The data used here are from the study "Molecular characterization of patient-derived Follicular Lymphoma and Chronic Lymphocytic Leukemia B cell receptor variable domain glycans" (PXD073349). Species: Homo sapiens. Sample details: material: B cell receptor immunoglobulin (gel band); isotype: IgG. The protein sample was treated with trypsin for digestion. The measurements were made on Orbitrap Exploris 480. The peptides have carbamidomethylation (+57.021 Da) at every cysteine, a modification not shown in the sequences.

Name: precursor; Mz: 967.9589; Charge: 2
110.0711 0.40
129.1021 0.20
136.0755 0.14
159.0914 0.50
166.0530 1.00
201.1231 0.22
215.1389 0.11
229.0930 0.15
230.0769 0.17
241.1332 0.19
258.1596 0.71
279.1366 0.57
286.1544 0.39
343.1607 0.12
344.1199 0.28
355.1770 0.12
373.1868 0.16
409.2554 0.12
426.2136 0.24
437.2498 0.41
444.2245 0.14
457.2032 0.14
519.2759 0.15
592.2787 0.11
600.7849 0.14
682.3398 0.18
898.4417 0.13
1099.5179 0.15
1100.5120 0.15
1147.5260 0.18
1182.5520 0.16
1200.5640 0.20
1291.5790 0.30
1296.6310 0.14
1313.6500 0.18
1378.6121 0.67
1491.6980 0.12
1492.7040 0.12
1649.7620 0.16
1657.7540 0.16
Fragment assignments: y5 (519.2759); y6 (682.3398); y11 (1147.5260); y13 (1291.5790); y14 (1378.6121); y15 (1491.6980); y17 (1649.7620); b2 (286.1544); b3 (373.1868); b4 (444.2245); y1-H2O (129.1021); b3-H2O (355.1770); b4-H2O (426.2136); a2 (258.1596); int. IS (201.1231); Y immonium (136.0755); W immonium (159.0914); y15+i (1492.7040)
Proposed sequence: WVSAISGSGGSTYYADSVK
Confidence: fairly confident
Elemental formula: C86H127N21O30
Explained intensity: 47%
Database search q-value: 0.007
Order not fixed by the main ion series: W1-V2, G7-S8, G9-Y13, A15-K19